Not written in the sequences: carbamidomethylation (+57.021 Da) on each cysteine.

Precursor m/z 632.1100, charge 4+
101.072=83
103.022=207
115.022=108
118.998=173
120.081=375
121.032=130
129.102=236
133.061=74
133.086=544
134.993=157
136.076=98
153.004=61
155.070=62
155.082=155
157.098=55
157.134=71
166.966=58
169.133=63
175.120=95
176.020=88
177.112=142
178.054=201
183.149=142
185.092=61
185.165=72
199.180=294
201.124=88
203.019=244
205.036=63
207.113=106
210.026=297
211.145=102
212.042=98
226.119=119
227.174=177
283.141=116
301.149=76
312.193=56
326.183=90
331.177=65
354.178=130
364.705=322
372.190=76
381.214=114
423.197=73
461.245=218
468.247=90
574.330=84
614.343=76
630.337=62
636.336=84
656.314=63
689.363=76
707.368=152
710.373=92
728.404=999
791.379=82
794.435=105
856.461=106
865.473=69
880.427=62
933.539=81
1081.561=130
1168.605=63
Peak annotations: 175.120 y1 +R | 461.245 y4 +GQT | 574.330 y5 +L | 728.404 y7 +PG | 364.705 y7^2 | 856.461 y9 +GA | 1168.605 y13 | 227.174 b2 +IL | 933.539 b10 | 199.180 a2 | 226.119 int(PGA) | 283.141 int(PGAG) | 312.193 int(PTL) | 354.178 int(PGAGA) | 381.214 int(PSPV) | 468.247 int(PSPVS) | 101.072 immonium Q
Shortlist: {"ILPSPVSPAAPTLLSPGAGAPGLGQTR": "90%"}
Formula: C113H189N31O34; Theoretical neutral mass: 2524.4013 Da; Precursor error: +3.8 ppm; Share of listed intensity explained: 35%; Backbone bonds with an ion: 8 of 26; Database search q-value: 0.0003; From protein: Testis-specific serine kinase substrate (Tsks, A0A140LIA8); Organism: Mus musculus; Precursor neutral mass: 2524.411 Da; Order not shown by the fragments: P3-A10, P11-L14, S15-A18, G19-A20, P21-G22, G24-T26

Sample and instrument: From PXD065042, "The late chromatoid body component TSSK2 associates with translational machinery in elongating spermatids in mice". The biological source of the sample is Mus musculus. Sample details: strain: C57BL/6; material: testis lysate; treatment: anti-TSSK2 immunoprecipitation; extract: co-immunoprecipitation on Protein G beads. The protease here was trypsin. The instrument was Q Exactive HF, and the fragmentation method was HCD.